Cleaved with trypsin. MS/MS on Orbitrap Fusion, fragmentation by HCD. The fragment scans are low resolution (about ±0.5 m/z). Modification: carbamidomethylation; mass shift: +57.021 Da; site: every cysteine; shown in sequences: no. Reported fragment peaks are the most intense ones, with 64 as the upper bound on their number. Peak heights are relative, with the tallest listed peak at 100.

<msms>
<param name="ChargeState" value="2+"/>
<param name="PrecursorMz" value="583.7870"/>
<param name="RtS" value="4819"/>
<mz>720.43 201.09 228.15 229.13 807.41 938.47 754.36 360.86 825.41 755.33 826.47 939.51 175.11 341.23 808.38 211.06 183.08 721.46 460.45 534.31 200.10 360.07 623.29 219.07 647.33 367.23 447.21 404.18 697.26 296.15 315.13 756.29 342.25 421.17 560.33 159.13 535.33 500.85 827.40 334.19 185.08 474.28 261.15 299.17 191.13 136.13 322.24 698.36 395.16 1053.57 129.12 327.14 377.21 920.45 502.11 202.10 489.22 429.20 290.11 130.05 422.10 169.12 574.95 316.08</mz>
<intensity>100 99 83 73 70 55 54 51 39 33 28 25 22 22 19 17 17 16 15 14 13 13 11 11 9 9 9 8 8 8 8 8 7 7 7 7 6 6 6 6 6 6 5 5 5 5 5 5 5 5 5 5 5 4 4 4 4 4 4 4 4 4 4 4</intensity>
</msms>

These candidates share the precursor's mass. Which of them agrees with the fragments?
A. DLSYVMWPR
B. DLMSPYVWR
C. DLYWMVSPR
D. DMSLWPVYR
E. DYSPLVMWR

Candidate B: DLMSPYVWR. The matched b and y ions number 4 for A, 11 for B, 4 for C, 8 for D and 3 for E.

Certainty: 0.99
Ions assigned: y1 = 175.11, y4 = 623.29, y5 = 720.43, y5(2+) = 360.86, y6 = 807.41, y6(2+) = 404.18, y7 = 938.47, b3 = 360.07, b4 = 447.21, y7-H2O = 920.45, b2-H2O = 211.06, b4-H2O = 429.20, a2 = 201.09, precursor-H2O(2+) = 574.95, immonium Y = 136.13, immonium W = 159.13, y5 M+1 = 721.46, y6 M+1 = 808.38, y7 M+1 = 939.51